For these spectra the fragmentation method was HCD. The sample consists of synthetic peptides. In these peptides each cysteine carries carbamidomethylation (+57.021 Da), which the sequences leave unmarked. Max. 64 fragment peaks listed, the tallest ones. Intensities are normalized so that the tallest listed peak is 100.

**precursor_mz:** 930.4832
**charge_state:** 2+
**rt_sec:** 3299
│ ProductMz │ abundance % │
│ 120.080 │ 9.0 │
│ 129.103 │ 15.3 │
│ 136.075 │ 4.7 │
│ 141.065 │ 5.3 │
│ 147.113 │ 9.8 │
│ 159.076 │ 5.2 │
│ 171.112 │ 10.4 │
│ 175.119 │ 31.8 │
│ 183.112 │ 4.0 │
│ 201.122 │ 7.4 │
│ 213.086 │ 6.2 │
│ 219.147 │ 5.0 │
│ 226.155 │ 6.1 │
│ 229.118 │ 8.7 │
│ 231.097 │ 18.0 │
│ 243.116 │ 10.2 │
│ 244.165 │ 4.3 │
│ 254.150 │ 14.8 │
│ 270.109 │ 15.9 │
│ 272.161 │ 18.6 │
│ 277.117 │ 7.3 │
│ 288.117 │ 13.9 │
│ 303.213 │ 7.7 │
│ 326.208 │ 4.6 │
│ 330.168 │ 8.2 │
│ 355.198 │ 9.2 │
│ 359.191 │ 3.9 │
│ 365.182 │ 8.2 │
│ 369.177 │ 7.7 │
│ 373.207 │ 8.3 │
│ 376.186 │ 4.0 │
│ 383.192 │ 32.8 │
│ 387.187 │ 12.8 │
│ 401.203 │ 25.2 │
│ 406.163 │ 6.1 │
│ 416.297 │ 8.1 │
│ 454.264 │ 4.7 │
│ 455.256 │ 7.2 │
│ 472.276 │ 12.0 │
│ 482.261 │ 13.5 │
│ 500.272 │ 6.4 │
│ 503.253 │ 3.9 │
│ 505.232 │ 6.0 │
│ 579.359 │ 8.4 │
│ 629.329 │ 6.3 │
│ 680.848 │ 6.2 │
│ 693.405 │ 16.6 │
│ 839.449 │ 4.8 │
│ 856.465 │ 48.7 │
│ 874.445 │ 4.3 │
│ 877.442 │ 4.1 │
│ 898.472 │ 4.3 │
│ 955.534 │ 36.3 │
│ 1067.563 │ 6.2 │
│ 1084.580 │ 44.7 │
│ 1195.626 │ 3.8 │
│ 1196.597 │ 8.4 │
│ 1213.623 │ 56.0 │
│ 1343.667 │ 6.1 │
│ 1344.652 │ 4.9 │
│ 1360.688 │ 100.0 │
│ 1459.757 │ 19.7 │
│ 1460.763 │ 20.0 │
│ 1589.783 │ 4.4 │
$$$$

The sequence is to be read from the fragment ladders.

The precursor m/z of 930.4832 at charge 2+ translates to a neutral mass of 1858.952 Da.

Here is the y series, read from the C-terminus and starting from water plus a proton (19.018):
y1 175.119: +156.101 = R
y2 303.213: +128.094 = K
y3 416.297: +113.084 = L/I
y4 579.359: +163.062 = Y
y5 693.405: +114.046 = N
y6 856.465: +163.060 = Y
y7 955.534: +99.069 = V
y8 1084.580: +129.046 = E
y9 1213.623: +129.043 = E
y10 1360.688: +147.065 = F
y11 1459.757: +99.069 = V
Step from the last y ion to MH+: 400.20 = a gap, left open

The b series goes from the N-terminus, and its starting value is a proton (1.007):
b2 171.112: +170.105 = a gap (could be A + V, or G + L/I, in either order)
b3 272.161: +101.049 = T
b4 401.203: +129.042 = E
b5 500.272: +99.069 = V

These singly charged ions give only part of the sequence: [170.105 Da]TEVFEEVYNYLKR. L is written for L/I.

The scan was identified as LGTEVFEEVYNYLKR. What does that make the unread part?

The gap of 170.105 is LG, calculated 170.106.
The peptide's calculated mass is 1858.947 Da.

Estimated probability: 0.99
Fragment ions: immonium F (120.080) | immonium Y (136.075) | int GT-H2O (141.065) | int GT (159.076) | b2 (171.112) | y1 (175.119) | int EV-CO (201.122) | int TE-H2O (213.086) | int EV (229.118) | int TE (231.097) | a3 (244.165) | b3-H2O (254.150) | int GTE-H2O (270.109) | b3 (272.161) | int FE (277.117) | int GTE (288.117) | y2 (303.213) | int TEV (330.168) | a4 (373.207) | int EVF (376.186) | b4-H2O (383.192) | int GTEV (387.187) | b4 (401.203) | int FEE (406.163) | y3 (416.297) | a5 (472.276) | b5-H2O (482.261) | b5 (500.272) | int EVFE (505.232) | y4 (579.359) | b6-H2O (629.329) | y10++ (680.848) | y5 (693.405) | y6-NH3 (839.449) | y6 (856.465) | y7 (955.534) | y8-NH3 (1067.563) | y8 (1084.580) | y9-NH3 (1196.597) | y9 (1213.623) | y10-NH3 (1343.667) | y10 (1360.688) | y11 (1459.757) | y11 iso1 (1460.763)